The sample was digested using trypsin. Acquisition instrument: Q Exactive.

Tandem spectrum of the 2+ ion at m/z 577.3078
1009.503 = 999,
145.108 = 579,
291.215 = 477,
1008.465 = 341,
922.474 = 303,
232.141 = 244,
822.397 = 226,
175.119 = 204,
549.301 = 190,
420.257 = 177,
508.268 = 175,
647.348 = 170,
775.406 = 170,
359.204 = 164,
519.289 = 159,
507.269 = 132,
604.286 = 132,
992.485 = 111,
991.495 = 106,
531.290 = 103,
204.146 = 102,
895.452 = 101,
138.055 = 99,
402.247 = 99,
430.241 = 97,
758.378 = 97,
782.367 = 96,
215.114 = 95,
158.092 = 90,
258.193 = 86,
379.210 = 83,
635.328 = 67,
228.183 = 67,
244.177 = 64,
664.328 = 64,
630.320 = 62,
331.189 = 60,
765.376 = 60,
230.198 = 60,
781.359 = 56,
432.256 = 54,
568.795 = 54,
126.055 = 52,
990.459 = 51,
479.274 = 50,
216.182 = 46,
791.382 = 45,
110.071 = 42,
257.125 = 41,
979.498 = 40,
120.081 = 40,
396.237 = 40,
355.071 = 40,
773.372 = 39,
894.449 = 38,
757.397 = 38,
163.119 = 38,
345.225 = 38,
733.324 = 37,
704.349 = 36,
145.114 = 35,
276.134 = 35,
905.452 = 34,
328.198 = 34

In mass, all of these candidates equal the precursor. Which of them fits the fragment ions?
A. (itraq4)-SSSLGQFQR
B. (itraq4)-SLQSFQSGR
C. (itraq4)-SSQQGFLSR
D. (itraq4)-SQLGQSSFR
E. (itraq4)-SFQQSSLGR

The answer is E.

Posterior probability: 0.99
Labelled peaks:
175.12: y1
345.23: y3
432.26: y4
519.29: y5
647.35: y6
775.41: y7
232.14: b1
379.21: b2
507.27: b3
635.33: b4
922.47: b7
979.50: b8
158.09: y1-NH3
215.11: y2-NH3
328.20: y3-NH3
630.32: y6-NH3
757.40: y7-H2O
758.38: y7-NH3
704.35: b5-H2O
791.38: b6-H2O
905.45: b7-NH3
204.15: a1
479.27: a3
568.80: prec-NH3++
120.08: immonium F
145.11: tag ion